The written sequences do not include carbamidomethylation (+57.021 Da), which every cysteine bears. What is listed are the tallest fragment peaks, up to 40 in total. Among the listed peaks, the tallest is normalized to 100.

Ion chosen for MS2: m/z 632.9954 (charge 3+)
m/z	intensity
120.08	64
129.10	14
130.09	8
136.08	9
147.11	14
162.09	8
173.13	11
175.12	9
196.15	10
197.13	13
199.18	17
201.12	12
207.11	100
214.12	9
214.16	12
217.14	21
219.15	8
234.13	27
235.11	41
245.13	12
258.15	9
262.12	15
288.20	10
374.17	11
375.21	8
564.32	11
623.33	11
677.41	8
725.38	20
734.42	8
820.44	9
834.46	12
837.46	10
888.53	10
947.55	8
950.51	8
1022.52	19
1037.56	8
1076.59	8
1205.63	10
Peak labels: 120.08 (imm F) | 129.10 (y1-H2O) | 130.09 (y1-NH3) | 147.11 (y1) | 173.13 (internal TV-CO) | 201.12 (internal TV) | 207.11 (a2) | 214.12 (internal VN) | 217.14 (internal PF-CO) | 235.11 (b2) | 245.13 (internal PF) | 258.15 (y2-H2O) | 374.17 (internal PFE) | 725.38 (y12++) | 834.46 (y7) | 947.55 (y8) | 1076.59 (y9) | 1205.63 (y10)
Peptide call: SFVNPFEELTVTKEEK
Confidence in the match: high
Calculated mass: 1895.9517 Da
Mass error: +6.7 ppm
Matched intensity: 61%
Backbone bonds with an ion: 7 of 15
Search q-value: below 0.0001
Source protein: Malate dehydrogenase (MDH1-3, Q5A5S6)
Order not fixed by the main ion series: S1-F2, V3-N4, P5-F6, T10-E15

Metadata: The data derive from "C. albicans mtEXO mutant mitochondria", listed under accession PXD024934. Origin (species): Candida albicans. Sample details: material: isolated mitochondria; extract: FASP trypsin digest. Proteins were proteolysed with trypsin. Instrument: LTQ Orbitrap Elite (fragmentation by HCD).